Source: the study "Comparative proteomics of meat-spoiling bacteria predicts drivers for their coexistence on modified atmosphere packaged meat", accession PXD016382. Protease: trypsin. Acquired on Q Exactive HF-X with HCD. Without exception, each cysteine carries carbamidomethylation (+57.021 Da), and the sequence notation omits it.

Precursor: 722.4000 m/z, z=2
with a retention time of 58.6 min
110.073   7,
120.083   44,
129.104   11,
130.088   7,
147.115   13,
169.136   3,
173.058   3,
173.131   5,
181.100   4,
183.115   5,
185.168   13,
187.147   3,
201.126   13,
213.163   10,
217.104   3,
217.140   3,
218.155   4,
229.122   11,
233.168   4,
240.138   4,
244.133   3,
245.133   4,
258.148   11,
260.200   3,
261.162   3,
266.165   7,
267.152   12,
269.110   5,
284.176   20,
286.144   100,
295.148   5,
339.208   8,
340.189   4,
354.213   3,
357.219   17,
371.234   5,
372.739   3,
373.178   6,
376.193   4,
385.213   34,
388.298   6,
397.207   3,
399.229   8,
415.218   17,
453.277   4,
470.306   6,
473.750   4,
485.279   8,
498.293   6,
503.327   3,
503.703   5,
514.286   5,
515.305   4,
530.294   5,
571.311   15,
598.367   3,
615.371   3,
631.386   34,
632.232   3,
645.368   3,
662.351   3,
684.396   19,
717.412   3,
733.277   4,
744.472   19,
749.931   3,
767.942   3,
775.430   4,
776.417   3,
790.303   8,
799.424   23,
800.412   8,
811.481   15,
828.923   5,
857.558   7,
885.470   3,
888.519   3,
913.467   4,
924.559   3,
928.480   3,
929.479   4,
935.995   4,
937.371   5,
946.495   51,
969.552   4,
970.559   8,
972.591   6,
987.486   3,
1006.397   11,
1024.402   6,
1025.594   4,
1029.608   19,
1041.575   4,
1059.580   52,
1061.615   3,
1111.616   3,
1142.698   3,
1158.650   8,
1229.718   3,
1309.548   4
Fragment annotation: {"147.115": "y(1)+ +K", "284.176": "y(2)+ +H", "415.218": "y(3)+ +M", "514.286": "y(4)+ +V", "571.311": "y(5)+ +G", "684.396": "y(6)+ +L", "799.424": "y(7)+ +D", "946.495": "y(8)+ +F", "473.750": "y(8)++", "1059.580": "y(9)+ +L", "530.294": "y(9)++", "1158.650": "y(10)+ +V", "173.058": "b(2)+ +GD", "286.144": "b(3)+ +L", "385.213": "b(4)+ +V", "645.368": "b(6)+ +LF", "129.104": "y(1)-H2O+", "130.088": "y(1)-NH3+", "266.165": "y(2)-H2O+", "267.152": "y(2)-NH3+", "397.207": "y(3)-H2O+", "928.480": "y(8)-H2O+", "1041.575": "y(9)-H2O+", "258.148": "a(3)+", "357.219": "a(4)+", "185.168": "internal-LV-CO", "201.126": "internal-DL-CO", "213.163": "internal-LV", "229.122": "internal-DL", "233.168": "internal-LF-CO", "261.162": "internal-LF", "269.110": "internal-MH", "376.193": "internal-LFD", "110.073": "H immonium", "120.083": "F immonium", "929.479": "y(8)-H2O+ iso1"}
Call: GDLVLFDLGVMHK [firm]
Modified residues: none
Molecular formula: C66H106N16O18S
Monoisotopic mass: 1442.7592 Da
Precursor mass error: +18.2 ppm
Bond coverage: 11 of 12
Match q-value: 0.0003
Protein match: Aminopeptidase P family protein (ykvY, A0A1D2LE84)
Position in protein: 217-229
Observed mass: 1442.785 Da